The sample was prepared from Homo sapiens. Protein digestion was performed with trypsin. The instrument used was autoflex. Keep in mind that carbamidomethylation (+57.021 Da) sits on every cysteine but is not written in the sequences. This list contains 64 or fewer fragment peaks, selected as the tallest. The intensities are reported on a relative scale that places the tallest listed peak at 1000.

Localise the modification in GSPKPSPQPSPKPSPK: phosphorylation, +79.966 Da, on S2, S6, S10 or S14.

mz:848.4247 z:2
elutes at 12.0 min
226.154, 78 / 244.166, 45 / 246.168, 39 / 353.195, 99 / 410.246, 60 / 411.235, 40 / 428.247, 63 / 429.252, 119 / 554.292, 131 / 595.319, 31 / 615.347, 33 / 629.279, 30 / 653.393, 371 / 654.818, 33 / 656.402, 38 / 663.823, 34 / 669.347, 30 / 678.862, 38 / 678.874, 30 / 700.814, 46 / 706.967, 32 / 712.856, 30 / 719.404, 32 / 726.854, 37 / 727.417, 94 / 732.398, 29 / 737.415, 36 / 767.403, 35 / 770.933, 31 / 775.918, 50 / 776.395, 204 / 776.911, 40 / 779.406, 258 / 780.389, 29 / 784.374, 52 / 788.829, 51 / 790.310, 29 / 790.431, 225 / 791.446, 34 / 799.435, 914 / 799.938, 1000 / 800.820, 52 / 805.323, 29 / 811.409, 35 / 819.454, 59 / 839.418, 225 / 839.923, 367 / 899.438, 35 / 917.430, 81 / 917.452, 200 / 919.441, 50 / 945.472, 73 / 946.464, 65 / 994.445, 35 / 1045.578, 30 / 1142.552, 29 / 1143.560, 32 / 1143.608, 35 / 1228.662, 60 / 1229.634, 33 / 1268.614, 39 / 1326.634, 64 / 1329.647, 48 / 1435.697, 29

site: S10 | peptide: GSPKPSPQPS(ph)PKPSPK. Evidence: b6+ at 554.292, b8+ at 779.406 and y8+ at 917.452. Fits S10. Does not fit S6. Ion evidence (y4+ at 428.247, y6+ at 653.393 and b12+ at 1268.614) fits S10, not S14. Placement on S10 fits y14++ at 776.395, b8+ at 779.406 and y8+ at 917.452; placement on S2 does not.

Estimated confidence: near certain
Peak labels: 799.938 (prec-H3PO4++ 13C), 799.435 (prec-H3PO4++), 653.393 (y6+), 839.923 (prec-NH3++), 779.406 (b8+), 839.418 (prec-H2O++), 776.395 (y14++), 917.452 (y8+), 554.292 (b6+), 727.417 (y14-H3PO4++), 226.154 (y2-H2O+), 945.472 (b10-H3PO4+), 1326.634 (y12+), 428.247 (y4+), 1228.662 (y12-H3PO4+), 410.246 (y4-H2O+), 244.166 (y2+), 1268.614 (b12+), 726.854 (b14++), 767.403 (y14-H2O++), 811.409 (y15-NH3++), 899.438 (y8-H2O+), 663.823 (y12++), 654.818 (y12-H2O++), 1143.560 (y10+ 13C), 770.933 (y15-H3PO4++), 678.874 (y13-H3PO4++), 1142.552 (y10+)